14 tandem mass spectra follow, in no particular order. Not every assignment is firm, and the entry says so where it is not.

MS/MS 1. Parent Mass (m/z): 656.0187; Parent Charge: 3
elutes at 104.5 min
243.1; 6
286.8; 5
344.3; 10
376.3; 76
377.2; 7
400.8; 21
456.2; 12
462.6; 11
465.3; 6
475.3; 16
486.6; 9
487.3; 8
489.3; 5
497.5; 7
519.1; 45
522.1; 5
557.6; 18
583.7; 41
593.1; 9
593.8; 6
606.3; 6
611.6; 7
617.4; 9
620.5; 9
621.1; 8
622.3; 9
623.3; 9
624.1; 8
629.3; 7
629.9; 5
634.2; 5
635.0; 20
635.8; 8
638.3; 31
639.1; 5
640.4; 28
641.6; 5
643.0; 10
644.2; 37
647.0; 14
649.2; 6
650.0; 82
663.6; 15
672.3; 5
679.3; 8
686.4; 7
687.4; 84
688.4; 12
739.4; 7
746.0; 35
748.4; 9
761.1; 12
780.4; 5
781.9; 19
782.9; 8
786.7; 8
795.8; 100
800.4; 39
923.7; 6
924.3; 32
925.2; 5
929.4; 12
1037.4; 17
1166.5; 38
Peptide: (tmt)-EEASDYLELD(-h2o)TIK(tmt), 50%; else (tmt)-EEASDYLELDT(-h2o)IK(tmt), 40%
The fragments leave the site open.
Identified fragments (top candidate): 344.3 -> y(4)^2, 376.3 -> y(1), 377.2 -> y(1)+i, 400.8 -> y(5)^2, 456.2 -> y(6)-18^2, 462.6 -> b(6)^2, 465.3 -> y(6)^2, 489.3 -> y(2), 519.1 -> b(7)^2, 583.7 -> b(8)^2, 640.4 -> b(9)^2, 650.0 -> prec-18^3, 687.4 -> y(4), 688.4 -> y(4)+i, 739.4 -> b(11)^2, 795.8 -> b(12)^2, 800.4 -> y(5), 924.3 -> b(6), 925.2 -> b(6)+i, 929.4 -> y(6), 1037.4 -> b(7), 1166.5 -> b(8)

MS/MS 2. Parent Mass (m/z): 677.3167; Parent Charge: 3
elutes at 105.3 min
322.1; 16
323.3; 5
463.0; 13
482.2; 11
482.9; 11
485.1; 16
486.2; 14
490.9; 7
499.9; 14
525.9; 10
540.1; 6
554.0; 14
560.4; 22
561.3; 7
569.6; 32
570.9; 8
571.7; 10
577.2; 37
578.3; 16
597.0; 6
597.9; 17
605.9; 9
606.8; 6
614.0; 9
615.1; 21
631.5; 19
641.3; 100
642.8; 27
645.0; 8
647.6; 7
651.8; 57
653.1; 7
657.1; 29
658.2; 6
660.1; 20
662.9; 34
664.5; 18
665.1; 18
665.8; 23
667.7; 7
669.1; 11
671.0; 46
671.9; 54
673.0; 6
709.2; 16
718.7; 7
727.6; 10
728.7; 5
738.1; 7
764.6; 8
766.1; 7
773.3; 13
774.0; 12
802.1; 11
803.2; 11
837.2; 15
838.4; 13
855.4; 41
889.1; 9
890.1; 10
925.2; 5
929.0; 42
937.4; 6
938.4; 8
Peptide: (tmt)-YLAPYSGC(cam)SMGEYFR, 99%
PTMs: a TMT 6/10/11-plex tag on the N-terminus and carbamidomethylation on C8
Molecular formula: C89[13C]4H133N20[15N]O26S2
Bonds covered: 9 of 14
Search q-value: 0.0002
Identified fragments: 322.1 -> y(2), 482.2 -> b(7)-18^2, 485.1 -> y(3), 554.0 -> y(9)^2, 577.2 -> b(3), 578.3 -> b(3)+i, 605.9 -> b(9)-18^2, 614.0 -> y(4), 653.1 -> y(5)-18, 671.0 -> y(5), 727.6 -> y(12)^2, 773.3 -> b(12)^2, 802.1 -> y(6), 837.2 -> b(5), 889.1 -> y(7)

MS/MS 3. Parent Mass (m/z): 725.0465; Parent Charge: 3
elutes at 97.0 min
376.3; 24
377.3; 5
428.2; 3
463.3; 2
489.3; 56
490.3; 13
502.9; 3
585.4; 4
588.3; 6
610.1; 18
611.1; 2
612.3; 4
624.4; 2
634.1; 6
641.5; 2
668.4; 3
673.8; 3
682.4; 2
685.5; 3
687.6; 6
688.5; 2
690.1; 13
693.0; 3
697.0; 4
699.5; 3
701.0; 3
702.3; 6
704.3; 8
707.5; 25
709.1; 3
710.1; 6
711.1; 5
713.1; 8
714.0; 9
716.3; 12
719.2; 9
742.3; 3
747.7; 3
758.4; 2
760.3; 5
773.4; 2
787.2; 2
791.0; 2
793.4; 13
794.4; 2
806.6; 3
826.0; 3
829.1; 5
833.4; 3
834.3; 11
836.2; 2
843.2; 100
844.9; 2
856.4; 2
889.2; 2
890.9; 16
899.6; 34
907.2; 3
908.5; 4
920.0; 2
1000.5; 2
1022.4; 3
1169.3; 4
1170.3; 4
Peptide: (tmt)-VVSNFMDFDEN(deam)GVLK(tmt), 95%
PTMs: a TMT 6/10/11-plex tag on the N-terminus, deamidation on N11 and a TMT 6/10/11-plex tag on K15
Molecular formula: C92[13C]8H155N19[15N]2O30S
Bonds covered: 6 of 14
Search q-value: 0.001
Identified fragments: 376.3 -> y(1), 377.3 -> y(1)+i, 428.2 -> b(2), 489.3 -> y(2), 490.3 -> y(2)+i, 588.3 -> y(3), 707.5 -> b(10)^2, 719.2 -> prec-18^3, 758.4 -> b(5)-18, 793.4 -> b(12)^2, 834.3 -> b(13)-18^2 or b(13)-17^2, 843.2 -> b(13)^2, 890.9 -> b(14)-18^2 or b(14)-17^2, 899.6 -> b(14)^2, 1022.4 -> b(7)

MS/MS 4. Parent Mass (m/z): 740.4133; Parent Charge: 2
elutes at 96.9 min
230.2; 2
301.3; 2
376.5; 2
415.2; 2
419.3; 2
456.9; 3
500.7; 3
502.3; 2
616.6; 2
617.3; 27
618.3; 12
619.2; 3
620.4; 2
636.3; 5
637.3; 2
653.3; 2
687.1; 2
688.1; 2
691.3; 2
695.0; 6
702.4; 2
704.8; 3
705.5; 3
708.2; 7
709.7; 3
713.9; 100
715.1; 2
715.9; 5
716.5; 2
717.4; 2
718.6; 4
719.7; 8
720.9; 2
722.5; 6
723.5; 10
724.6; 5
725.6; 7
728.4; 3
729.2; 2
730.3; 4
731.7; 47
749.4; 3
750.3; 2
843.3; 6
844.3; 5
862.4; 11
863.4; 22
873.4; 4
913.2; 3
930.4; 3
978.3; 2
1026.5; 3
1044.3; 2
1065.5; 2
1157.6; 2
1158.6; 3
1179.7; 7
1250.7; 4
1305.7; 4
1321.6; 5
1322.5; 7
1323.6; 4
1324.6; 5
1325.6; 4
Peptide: (tmt)-ANSDIISLNFR via the M+1 peak, 95%
PTMs: a TMT 6/10/11-plex tag on the N-terminus
Molecular formula: C62[13C]4H108N17[15N]O20
Bonds covered: 7 of 10
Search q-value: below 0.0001
Identified fragments: 415.2 -> b(2), 502.3 -> b(3), 617.3 -> b(4), 618.3 -> b(4)+i, 636.3 -> y(5), 637.3 -> y(5)+i, 702.4 -> a(5), 730.3 -> b(5), 731.7 -> prec-17^2, 749.4 -> y(6), 843.3 -> b(6), 862.4 -> y(7), 913.2 -> b(7)-17, 930.4 -> b(7), 1026.5 -> b(8)-17, 1157.6 -> b(9)

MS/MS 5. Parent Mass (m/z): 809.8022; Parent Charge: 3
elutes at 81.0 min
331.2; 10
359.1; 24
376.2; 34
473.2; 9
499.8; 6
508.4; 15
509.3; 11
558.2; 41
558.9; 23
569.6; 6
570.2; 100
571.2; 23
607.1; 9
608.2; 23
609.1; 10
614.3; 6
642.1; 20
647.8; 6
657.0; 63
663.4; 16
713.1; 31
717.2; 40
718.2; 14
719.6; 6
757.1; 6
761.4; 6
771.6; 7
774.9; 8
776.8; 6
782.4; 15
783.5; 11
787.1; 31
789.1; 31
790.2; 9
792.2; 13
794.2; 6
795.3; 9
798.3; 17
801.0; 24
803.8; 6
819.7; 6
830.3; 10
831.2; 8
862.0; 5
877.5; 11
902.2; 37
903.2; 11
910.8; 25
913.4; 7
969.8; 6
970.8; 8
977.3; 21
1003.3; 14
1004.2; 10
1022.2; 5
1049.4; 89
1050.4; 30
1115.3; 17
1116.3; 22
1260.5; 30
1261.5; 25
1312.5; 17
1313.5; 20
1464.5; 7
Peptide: (tmt)-AHAVPPTLVPLVN(deam)GSAALGLSGR, 35%
Identified fragments: 558.2 -> b(9)^2, 607.1 -> b(10)^2, 608.2 -> b(4) or y(13)^2, 647.8 -> y(14)-18^2, 657.0 -> y(14)^2, 663.4 -> b(11)^2, 713.1 -> b(12)^2, 761.4 -> b(13)-18^2, 803.8 -> prec-18^3, 862.0 -> y(18)^2, 910.8 -> y(19)^2, 913.4 -> b(17)^2, 1003.3 -> y(11), 1004.2 -> y(11)+i

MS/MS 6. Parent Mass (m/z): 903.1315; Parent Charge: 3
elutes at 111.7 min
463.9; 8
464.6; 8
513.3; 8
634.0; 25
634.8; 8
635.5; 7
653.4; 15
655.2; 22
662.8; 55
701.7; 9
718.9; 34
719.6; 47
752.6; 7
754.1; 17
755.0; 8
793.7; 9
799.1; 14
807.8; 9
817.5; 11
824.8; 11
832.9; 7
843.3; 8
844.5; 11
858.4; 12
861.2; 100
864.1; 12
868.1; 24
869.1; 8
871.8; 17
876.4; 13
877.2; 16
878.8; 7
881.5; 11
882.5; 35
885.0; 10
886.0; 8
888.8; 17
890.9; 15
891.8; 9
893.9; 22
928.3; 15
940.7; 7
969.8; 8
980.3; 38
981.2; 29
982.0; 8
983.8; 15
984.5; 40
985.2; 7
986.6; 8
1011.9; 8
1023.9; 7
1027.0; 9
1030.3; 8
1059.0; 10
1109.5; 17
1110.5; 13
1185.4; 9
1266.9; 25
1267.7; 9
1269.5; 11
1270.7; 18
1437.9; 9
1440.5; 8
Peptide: (tmt)-QPFPNIVQLGLC(cam)EPETSEVYR via the M+2 peak, 55%; else (tmt)-QPFPNIVQ(deam)LGLC(cam)EPETSEVYR via the M+1 peak, 20%; else (tmt)-QPFPN(deam)IVQLGLC(cam)EPETSEVYR via the M+1 peak, 5%; else (tmt)-Q(deam)PFPNIVQLGLC(cam)EPETSEVYR via the M+1 peak, 5%
Either deamidation, or the instrument picked a heavier isotope.
Identified fragments (top candidate): 463.9 -> b(6)^2, 513.3 -> b(7)^2, 653.4 -> y(5), 662.8 -> b(10)^2, 718.9 -> b(11)^2, 799.1 -> b(12)^2, 890.9 -> y(15)^2, 980.3 -> y(8), 981.2 -> y(8)+i, 1027.0 -> b(16)^2, 1109.5 -> y(9), 1110.5 -> y(9)+i, 1266.9 -> b(9), 1267.7 -> b(9)+i, 1269.5 -> y(10)

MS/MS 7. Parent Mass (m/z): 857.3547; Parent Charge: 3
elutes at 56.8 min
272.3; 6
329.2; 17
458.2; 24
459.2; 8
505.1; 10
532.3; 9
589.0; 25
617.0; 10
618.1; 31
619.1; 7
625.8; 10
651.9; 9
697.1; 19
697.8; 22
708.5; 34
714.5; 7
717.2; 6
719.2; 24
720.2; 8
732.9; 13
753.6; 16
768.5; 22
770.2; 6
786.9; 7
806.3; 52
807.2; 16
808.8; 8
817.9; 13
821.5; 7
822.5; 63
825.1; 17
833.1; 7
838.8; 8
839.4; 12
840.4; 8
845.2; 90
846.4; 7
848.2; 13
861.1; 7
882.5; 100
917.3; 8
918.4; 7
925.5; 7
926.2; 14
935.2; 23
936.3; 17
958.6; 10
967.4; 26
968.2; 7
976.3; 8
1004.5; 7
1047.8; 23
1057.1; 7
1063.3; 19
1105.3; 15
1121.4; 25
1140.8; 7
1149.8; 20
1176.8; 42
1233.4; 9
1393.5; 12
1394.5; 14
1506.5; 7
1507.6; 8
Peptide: (tmt)-DC(cam)PDGSDEAGC(cam)LQESTC(cam)EGPR via the M+1 peak, 99%
PTMs: a TMT 6/10/11-plex tag on the N-terminus, carbamidomethylation on C2, carbamidomethylation on C11 and carbamidomethylation on C17
Molecular formula: C96[13C]4H158N29[15N]O43S3
Bonds covered: 14 of 20
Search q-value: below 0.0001
Identified fragments: 272.3 -> y(2), 329.2 -> y(3), 458.2 -> y(4), 459.2 -> y(4)+i, 505.1 -> b(2), 532.3 -> y(9)^2, 589.0 -> y(10)^2, 617.0 -> b(10)^2, 618.1 -> y(5), 619.1 -> y(5)+i, 697.1 -> y(12)^2 or b(11)^2, 717.2 -> b(4), 719.2 -> y(6), 720.2 -> y(6)+i, 732.9 -> y(13)^2, 753.6 -> b(12)^2, 806.3 -> y(7), 807.2 -> y(7)+i, 808.8 -> b(13)-18^2, 817.9 -> b(13)^2, 861.1 -> b(6), 882.5 -> b(14)^2, 926.2 -> b(15)^2, 935.2 -> y(8), 936.3 -> y(8)+i, 967.4 -> b(16)-18^2, 1063.3 -> y(9), 1105.3 -> b(8), 1121.4 -> b(18)^2, 1149.8 -> b(19)^2, 1233.4 -> b(10), 1393.5 -> y(12) or b(11), 1506.5 -> b(12), 1507.6 -> b(12)+i

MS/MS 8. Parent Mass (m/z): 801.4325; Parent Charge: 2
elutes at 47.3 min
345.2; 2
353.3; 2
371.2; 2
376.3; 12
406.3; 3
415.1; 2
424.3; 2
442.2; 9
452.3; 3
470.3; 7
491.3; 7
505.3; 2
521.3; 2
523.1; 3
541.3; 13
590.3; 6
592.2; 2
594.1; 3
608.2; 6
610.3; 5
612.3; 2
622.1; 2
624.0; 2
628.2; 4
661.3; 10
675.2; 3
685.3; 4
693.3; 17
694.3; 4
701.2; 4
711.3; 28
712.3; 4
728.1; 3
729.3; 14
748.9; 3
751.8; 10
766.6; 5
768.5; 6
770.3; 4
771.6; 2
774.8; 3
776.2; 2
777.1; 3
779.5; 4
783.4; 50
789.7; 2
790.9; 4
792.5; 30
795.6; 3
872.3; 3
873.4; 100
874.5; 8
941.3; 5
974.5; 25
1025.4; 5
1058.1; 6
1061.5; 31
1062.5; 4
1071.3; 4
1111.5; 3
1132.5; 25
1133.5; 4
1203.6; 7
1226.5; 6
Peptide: VPTTAASTPDAVDK(tmt), 99%
PTMs: a TMT 6/10/11-plex tag on K14
Molecular formula: C66[13C]4H117N16[15N]O25
Bonds covered: 10 of 13
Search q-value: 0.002
Identified fragments: 371.2 -> a(4), 376.3 -> y(1), 442.2 -> a(5), 470.3 -> b(5), 491.3 -> y(2), 523.1 -> b(6)-18, 541.3 -> b(6), 590.3 -> y(3), 610.3 -> b(7)-18, 628.2 -> b(7), 661.3 -> y(4), 711.3 -> b(8)-18, 712.3 -> b(8)-18+i, 729.3 -> b(8), 751.8 -> y(13)^2, 792.5 -> prec-18^2, 873.4 -> y(6), 874.5 -> y(6)+i, 941.3 -> b(10), 974.5 -> y(7), 1061.5 -> y(8), 1062.5 -> y(8)+i, 1111.5 -> b(12), 1132.5 -> y(9), 1133.5 -> y(9)+i, 1203.6 -> y(10), 1226.5 -> b(13)

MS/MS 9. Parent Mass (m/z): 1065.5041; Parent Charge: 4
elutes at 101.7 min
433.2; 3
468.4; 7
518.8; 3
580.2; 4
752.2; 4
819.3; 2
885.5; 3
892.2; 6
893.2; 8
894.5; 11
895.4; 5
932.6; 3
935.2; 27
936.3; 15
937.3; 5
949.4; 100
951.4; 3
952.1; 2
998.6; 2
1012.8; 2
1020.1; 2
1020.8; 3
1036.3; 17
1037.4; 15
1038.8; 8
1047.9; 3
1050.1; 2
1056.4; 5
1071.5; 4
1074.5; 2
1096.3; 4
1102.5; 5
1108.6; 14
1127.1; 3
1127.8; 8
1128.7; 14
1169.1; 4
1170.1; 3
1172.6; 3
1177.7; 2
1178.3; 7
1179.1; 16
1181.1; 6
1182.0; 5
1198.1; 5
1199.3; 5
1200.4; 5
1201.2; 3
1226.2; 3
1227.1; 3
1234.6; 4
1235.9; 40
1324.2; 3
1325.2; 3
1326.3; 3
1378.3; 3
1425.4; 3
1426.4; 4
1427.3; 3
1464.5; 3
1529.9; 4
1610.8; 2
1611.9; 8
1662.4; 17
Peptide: (tmt)-Q(deam)TAEYMQTHSDDFLPFLTNPSTGDMYTPEEFGK(tmt) via the M+2 peak, 45%; else (tmt)-QTAEYMQ(deam)THSDDFLPFLTNPSTGDMYTPEEFGK(tmt) via the M+2 peak, 25%; else (tmt)-QTAEYMQTHSDDFLPFLTNPSTGDMYTPEEFGK(tmt) via the M+3 peak, 10%
Either deamidation, or the instrument picked a heavier isotope.
Identified fragments (top candidate): 433.2 -> y(2), 518.8 -> y(7)^2, 580.2 -> y(3), 819.3 -> b(12)^2, 894.5 -> y(14)^2, 935.2 -> y(6), 936.3 -> y(6)+i, 949.4 -> b(14)^2, 951.4 -> y(15)^2, 1036.3 -> y(7), 1071.5 -> b(16)^2, 1127.8 -> b(17)^2, 1178.3 -> b(18)^2, 1235.9 -> b(19)^2, 1425.4 -> y(23)^2

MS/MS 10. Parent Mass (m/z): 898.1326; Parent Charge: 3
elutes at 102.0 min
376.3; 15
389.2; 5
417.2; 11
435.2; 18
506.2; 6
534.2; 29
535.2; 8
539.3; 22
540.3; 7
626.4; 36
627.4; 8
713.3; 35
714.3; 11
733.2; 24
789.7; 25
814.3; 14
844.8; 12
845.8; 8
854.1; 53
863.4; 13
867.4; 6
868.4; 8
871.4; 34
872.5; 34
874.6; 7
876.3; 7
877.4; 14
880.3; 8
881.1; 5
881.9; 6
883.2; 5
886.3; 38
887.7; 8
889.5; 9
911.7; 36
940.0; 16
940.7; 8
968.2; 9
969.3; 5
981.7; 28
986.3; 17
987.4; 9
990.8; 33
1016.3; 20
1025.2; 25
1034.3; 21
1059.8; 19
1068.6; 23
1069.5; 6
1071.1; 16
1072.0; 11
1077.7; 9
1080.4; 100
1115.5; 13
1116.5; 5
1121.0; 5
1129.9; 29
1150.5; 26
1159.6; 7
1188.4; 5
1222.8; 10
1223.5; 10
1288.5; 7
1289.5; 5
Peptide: (tmt)-QHSVVPSQ(-nh3)IFELEDGTSSYK(tmt), 40%; else (tmt)-Q(-nh3)HSVVPSQIFELEDGTSSYK(tmt), 30%
The fragments leave the site open.
Identified fragments (top candidate): 376.3 -> y(1), 539.3 -> y(2), 540.3 -> y(2)+i, 626.4 -> y(3), 627.4 -> y(3)+i, 713.3 -> y(4), 714.3 -> y(4)+i, 733.2 -> b(11)^2, 789.7 -> b(12)^2, 814.3 -> y(5), 854.1 -> b(13)^2, 871.4 -> y(6), 877.4 -> b(6), 911.7 -> b(14)^2, 940.0 -> b(15)^2, 986.3 -> y(7), 987.4 -> y(7)+i, 990.8 -> b(16)^2, 1034.3 -> b(17)^2, 1068.6 -> b(18)-18^2, 1077.7 -> b(18)^2, 1115.5 -> y(8), 1116.5 -> y(8)+i, 1150.5 -> b(19)-17^2 or b(19)-18^2, 1188.4 -> b(9)

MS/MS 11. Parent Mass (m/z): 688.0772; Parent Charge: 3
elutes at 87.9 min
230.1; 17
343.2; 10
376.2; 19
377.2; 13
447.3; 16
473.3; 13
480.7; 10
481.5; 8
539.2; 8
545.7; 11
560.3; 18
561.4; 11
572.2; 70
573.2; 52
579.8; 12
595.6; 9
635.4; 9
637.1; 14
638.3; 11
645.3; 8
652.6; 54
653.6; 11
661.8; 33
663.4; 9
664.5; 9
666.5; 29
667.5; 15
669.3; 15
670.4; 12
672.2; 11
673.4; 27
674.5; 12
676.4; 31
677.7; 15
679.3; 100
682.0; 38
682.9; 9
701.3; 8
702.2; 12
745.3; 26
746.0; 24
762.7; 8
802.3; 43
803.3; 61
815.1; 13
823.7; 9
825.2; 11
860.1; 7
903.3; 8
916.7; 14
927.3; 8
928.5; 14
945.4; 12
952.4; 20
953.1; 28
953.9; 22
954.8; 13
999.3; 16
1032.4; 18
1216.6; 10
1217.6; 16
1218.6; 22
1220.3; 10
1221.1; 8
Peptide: (tmt)-LNDSIAEELNK(tmt)K(tmt) via the M+1 peak, 95%
PTMs: a TMT 6/10/11-plex tag on the N-terminus, a TMT 6/10/11-plex tag on K11 and a TMT 6/10/11-plex tag on K12
Molecular formula: C82[13C]12H160N19[15N]3O28
Bonds covered: 7 of 11
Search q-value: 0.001
Identified fragments: 343.2 -> b(1), 376.2 -> y(1), 572.2 -> b(3), 645.3 -> y(7)^2, 682.0 -> prec-18^3, 702.2 -> y(8)^2, 745.3 -> y(9)^2, 803.3 -> y(10)^2, 860.1 -> y(11)^2, 1218.6 -> y(6)

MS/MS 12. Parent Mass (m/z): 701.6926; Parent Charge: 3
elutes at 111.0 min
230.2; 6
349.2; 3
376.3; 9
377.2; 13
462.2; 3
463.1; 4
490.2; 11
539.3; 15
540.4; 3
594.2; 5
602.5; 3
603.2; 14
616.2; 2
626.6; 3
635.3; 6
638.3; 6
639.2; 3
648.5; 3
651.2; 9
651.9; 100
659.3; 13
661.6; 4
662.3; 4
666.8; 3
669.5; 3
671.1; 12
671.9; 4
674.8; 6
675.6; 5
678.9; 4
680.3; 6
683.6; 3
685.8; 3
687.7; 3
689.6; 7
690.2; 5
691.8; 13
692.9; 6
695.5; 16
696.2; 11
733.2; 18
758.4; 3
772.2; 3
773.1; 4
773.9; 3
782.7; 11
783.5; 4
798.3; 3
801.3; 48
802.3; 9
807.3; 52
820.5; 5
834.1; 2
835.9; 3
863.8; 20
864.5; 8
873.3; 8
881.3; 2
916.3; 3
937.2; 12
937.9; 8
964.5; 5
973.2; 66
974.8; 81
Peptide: (tmt)-FIPC(cam)SPFSDYVYK(tmt) with a sodium ion in place of a proton (+21.982 Da) (unlocalised), 90%
Identified fragments: 349.2 -> a(1), 376.3 -> y(1), 377.2 -> b(1), 490.2 -> b(2), 539.3 -> y(2), 540.4 -> y(2)+i, 635.3 -> y(8)^2, 651.9 -> b(9)^2, 678.9 -> y(9)^2, 733.2 -> b(10)^2, 782.7 -> b(11)^2, 801.3 -> y(4), 802.3 -> y(4)+i, 807.3 -> y(11)^2, 863.8 -> y(12)^2

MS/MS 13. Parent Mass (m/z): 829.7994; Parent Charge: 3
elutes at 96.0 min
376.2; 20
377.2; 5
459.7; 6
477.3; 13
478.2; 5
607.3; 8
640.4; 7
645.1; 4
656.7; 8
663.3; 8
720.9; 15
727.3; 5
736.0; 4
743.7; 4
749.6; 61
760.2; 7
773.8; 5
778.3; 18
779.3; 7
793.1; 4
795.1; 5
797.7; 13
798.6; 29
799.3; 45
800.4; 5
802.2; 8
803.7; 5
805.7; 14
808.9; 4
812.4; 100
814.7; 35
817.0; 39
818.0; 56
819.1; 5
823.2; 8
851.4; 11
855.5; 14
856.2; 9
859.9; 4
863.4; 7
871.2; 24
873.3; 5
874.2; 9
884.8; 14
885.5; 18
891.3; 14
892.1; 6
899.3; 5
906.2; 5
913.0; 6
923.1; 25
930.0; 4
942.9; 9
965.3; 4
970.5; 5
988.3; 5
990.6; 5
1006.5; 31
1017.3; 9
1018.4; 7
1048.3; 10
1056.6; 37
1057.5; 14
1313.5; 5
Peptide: (tmt)-AFALQEQPVVNAVIDDATK(tmt), 99%
PTMs: a TMT 6/10/11-plex tag on the N-terminus and a TMT 6/10/11-plex tag on K19
Molecular formula: C106[13C]8H185N25[15N]2O34
Bonds covered: 9 of 18
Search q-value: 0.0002
Identified fragments: 376.2 -> y(1), 377.2 -> y(1)+i, 477.3 -> y(2), 478.2 -> y(2)+i, 607.3 -> b(9)^2, 663.3 -> y(4), 736.0 -> y(12)^2, 749.6 -> b(12)^2, 778.3 -> y(5), 779.3 -> y(5)+i, 799.3 -> b(13)^2, 855.5 -> b(14)^2 or y(14)-18^2, 873.3 -> y(6)-18, 891.3 -> y(6), 892.1 -> y(6)+i, 913.0 -> b(15)^2, 970.5 -> b(16)^2, 990.6 -> y(7), 1006.5 -> b(17)^2, 1017.3 -> b(7), 1018.4 -> b(7)+i, 1056.6 -> b(18)^2

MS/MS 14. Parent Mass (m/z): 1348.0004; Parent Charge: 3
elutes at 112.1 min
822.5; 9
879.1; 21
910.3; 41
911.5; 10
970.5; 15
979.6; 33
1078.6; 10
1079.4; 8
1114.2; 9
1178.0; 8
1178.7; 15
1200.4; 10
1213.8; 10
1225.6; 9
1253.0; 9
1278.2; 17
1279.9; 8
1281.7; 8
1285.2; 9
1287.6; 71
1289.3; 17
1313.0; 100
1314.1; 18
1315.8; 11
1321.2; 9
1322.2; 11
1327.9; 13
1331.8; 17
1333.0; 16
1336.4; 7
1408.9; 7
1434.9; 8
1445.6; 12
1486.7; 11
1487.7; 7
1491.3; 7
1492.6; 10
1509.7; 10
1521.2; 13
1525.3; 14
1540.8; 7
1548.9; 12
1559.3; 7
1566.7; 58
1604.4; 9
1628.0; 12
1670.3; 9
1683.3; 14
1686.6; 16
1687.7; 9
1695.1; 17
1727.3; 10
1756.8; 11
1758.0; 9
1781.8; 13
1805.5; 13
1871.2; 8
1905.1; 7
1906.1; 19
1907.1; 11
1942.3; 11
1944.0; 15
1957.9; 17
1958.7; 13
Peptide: (tmt)-AMASINERPIIFALSNPTAQAEC(cam)TAEDAYTLTEGR via the M+1 peak, 80%
Identified fragments: 822.5 -> b(13)^2, 879.1 -> b(14)^2, 910.3 -> y(8), 911.5 -> y(8)+i, 979.6 -> b(16)^2, 1078.6 -> b(18)^2, 1114.2 -> b(19)^2, 1178.0 -> b(20)^2, 1213.8 -> b(21)^2, 1225.6 -> y(11), 1278.2 -> b(22)^2, 1408.9 -> b(24)^2, 1486.7 -> y(13), 1487.7 -> y(13)+i, 1566.7 -> b(27)^2, 1683.3 -> b(29)^2, 1686.6 -> y(15), 1687.7 -> y(15)+i, 1756.8 -> b(14), 1805.5 -> y(33)^2, 1871.2 -> y(34)^2, 1957.9 -> b(16), 1958.7 -> b(16)+i

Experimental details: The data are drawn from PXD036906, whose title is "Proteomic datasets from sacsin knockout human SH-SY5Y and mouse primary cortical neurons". Sample origin: Mus musculus. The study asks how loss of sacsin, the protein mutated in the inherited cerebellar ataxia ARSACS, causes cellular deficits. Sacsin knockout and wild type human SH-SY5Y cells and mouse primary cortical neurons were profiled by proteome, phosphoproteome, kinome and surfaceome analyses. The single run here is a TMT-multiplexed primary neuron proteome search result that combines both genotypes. Proteins were subjected to digestion with trypsin. Fragmentation method: CID. Low-resolution MS/MS; allow 0.5 m/z on fragment masses.